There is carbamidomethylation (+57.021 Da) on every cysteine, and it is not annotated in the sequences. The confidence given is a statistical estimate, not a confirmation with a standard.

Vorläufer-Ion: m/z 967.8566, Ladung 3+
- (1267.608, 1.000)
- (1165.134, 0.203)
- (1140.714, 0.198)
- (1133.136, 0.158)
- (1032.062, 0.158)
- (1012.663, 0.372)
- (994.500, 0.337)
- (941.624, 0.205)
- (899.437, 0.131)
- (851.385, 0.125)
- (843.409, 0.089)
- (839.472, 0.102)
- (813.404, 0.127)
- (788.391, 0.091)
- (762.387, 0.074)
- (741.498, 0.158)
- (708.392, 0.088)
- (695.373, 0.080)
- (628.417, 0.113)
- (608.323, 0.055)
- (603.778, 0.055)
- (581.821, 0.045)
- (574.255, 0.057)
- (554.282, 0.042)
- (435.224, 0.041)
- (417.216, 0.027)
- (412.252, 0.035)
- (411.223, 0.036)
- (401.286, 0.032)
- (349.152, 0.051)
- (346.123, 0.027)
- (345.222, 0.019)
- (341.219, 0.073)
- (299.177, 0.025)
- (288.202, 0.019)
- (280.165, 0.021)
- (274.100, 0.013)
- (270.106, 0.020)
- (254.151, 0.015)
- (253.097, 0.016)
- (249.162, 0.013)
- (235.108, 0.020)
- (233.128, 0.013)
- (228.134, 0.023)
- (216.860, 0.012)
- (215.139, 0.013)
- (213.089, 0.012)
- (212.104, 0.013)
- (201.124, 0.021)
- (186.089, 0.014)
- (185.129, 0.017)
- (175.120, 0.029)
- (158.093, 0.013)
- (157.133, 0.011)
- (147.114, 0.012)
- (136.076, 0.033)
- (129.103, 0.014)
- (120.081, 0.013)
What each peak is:
  175.120 y1
  288.202 y2
  401.286 y3
  628.417 y5
  741.498 y6
  941.624 y8
  1012.663 y9
  1140.714 y10
  341.219 b3
  412.252 b4
  158.093 y1-NH3
  349.152 internal-NAY
  435.224 internal-AYTV
  136.076 Imm-Y
Peptide call: LLNAYTVASVQHDTM(+15.99)TQATVLNLLLR, probability 90%
Modifications: oxidation on M15; Molecular formula: C127H213N35O40S; Explained intensity: 28%; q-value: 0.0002; Measured neutral mass: 2900.548 Da

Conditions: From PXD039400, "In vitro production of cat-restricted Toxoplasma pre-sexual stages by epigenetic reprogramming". Species in the dataset: Homo sapiens and Toxoplasma gondii RH. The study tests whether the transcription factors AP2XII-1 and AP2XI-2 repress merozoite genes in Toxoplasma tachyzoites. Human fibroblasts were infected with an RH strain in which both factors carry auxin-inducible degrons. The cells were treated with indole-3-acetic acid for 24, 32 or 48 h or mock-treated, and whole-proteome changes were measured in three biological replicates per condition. Conditions of this sample: strain: RH AP2XII-1 mAID / AP2XI-2 mAID; material: infected human foreskin fibroblast cells; genotype: AP2XII-1 and AP2XI-2 conditional double knockdown (auxin-inducible degron); treatment: indole-3-acetic acid (AP2 depletion); time: 48 h; medium: DMEM with 10% fetal bovine serum. Digested with trypsin. What were the spectra measured on? Q Exactive HF.